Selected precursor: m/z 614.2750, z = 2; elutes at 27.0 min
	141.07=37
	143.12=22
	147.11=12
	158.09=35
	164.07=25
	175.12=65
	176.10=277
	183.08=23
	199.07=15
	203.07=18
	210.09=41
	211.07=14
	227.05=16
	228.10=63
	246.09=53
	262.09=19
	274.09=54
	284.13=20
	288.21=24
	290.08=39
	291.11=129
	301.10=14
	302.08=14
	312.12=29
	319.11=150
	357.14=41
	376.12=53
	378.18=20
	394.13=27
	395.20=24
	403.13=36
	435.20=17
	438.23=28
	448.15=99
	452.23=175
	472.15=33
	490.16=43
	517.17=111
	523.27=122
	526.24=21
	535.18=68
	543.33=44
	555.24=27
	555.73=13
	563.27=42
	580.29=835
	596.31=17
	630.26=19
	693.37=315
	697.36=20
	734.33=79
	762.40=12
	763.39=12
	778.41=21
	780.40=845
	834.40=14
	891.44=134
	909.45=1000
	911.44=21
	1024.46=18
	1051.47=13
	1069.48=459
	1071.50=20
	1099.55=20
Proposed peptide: [Carbamidomethyl]-TC[Carbamidomethyl]ESLGAGGYR
Reliability: fairly confident, 85%
Chemical formula: C49H78N16O19S
Mass error: +0.4 ppm
Matched intensity: 77%
Bonds covered: 9 of 10
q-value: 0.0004
Protein: Basement membrane-specific heparan sulfate proteoglycan core protein (HSPG2, P98160)
Protein positions: 1627-1637
Organism: Homo sapiens
Explained peaks:
y9: 909.45
y8: 780.40
y6: 580.29
y10: 1069.48
y7: 693.37
y4: 452.23
b2: 319.11
y9-H2O: 891.44
a2: 291.11
y5: 523.27
b4-H2O: 517.17
b3: 448.15
y1: 175.12
y6-NH3: 563.27
int C[Carbamidomethyl]E: 290.08
y1-NH3: 158.09
y3: 395.20
y10-H2O++: 526.24
y3-NH3: 378.18
b5-H2O: 630.26
int C[Carbamidomethyl]E-CO: 262.09
y4-NH3: 435.20
b2-H2O: 301.10
y10-H2O: 1051.47
y8-H2O: 762.40

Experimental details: Organism: Homo sapiens. Sample conditions: material: laser-microdissected glomeruli (FFPE kidney biopsy); clinical group: dense deposit disease. The peptides result from digestion with trypsin.